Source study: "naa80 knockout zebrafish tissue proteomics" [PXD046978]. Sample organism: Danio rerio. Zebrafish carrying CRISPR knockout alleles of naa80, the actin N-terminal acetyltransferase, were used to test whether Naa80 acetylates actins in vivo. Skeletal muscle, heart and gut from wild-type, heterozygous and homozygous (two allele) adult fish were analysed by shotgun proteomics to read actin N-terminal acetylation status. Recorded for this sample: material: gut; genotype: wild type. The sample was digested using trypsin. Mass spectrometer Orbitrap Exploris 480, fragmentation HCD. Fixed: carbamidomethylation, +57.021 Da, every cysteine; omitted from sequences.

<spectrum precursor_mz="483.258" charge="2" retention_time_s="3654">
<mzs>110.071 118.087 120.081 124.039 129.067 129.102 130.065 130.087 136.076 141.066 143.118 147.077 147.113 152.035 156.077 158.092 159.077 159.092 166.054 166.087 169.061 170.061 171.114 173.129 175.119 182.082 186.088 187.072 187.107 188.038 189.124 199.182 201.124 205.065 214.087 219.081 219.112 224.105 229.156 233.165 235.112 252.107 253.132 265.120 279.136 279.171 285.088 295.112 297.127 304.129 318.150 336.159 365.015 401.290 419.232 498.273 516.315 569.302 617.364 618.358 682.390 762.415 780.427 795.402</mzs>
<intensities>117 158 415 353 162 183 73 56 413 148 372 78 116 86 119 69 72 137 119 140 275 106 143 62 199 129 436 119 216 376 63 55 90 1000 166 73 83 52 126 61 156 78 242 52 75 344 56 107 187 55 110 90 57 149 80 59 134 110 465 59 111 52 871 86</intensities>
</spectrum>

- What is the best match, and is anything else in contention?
  GQYTDLLR, probability 99%

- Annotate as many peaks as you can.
  136.076 imm. Y, 158.092 a2, 169.061 b2-17, 175.119 y1, 186.088 b2, 401.290 y3, 516.315 y4, 617.364 y5, 762.415 y6-18, 780.427 y6

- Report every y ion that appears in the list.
  y1, y3, y4, y5 and y6.

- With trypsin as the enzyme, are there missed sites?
  No.

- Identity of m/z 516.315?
  The peak at m/z 516.315 is the ion y4, which here means the last 4 residues (DLLR), charge 1+.